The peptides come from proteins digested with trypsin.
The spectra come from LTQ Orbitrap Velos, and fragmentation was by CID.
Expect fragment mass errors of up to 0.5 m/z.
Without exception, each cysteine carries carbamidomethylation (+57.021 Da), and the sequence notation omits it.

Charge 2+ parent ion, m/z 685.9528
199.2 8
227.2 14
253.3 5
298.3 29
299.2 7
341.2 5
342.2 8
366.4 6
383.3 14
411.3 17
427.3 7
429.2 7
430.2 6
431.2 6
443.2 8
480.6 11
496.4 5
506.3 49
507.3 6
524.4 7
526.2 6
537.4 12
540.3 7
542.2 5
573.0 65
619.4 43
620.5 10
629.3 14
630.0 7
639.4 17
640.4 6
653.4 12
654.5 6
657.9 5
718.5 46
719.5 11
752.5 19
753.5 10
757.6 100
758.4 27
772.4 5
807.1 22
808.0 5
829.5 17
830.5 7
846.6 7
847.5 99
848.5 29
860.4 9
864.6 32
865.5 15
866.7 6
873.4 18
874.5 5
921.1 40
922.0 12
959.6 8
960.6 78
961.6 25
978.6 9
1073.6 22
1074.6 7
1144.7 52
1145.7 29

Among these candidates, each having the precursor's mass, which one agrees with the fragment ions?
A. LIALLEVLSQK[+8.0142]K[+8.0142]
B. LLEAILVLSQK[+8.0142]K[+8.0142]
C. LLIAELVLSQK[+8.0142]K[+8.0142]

A
Looking at matched b and y ions, we get 18 for A, 12 for B and 14 for C.

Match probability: 99%
Assigned peaks: 199.2: a2, 227.2: b2, 298.3: b3, 383.3: a4, 411.3: b4, 496.4: a5, 506.3: y4, 524.4: b5, 537.4: y9^2+, 573.0: y10^2+, 619.4: y5, 620.5: y5 M+1, 653.4: b6, 654.5: b6 M+1, 718.5: y6, 719.5: y6 M+1, 752.5: b7, 753.5: b7 M+1, 829.5: y7-18, 847.5: y7, 848.5: y7 M+1, 960.6: y8, 961.6: y8 M+1, 1073.6: y9, 1074.6: y9 M+1, 1144.7: y10, 1145.7: y10 M+1